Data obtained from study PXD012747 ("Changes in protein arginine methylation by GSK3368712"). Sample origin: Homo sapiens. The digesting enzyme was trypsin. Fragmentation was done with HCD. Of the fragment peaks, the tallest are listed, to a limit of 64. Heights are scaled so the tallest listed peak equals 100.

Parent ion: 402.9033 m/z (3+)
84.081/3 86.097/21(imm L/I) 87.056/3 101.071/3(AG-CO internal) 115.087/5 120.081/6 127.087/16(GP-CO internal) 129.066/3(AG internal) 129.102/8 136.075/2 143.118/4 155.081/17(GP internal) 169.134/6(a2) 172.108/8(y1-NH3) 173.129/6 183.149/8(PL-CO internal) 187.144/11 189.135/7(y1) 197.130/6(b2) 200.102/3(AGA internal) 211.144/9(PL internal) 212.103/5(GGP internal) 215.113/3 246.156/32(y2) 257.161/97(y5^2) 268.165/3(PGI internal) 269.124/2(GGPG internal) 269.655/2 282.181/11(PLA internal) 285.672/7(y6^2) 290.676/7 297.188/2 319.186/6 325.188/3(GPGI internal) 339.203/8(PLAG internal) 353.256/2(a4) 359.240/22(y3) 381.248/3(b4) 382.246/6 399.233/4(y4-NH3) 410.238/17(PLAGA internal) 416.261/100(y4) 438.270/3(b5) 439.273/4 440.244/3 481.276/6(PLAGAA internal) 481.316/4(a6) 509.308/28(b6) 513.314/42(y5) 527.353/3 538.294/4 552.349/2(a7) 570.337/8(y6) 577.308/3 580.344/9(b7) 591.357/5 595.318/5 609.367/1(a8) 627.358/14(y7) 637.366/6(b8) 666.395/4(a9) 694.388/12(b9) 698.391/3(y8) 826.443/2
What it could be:
1. VPLAGAAGGPGIGR[Methyl] (near certain)
Calculated mass: 1205.6881 Da
Precursor mass error: +0.0 ppm
Matched intensity: 85%
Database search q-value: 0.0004
Source protein: Small nuclear ribonucleoprotein-associated proteins B and B' (SNRPB, P14678)
Location: 95-108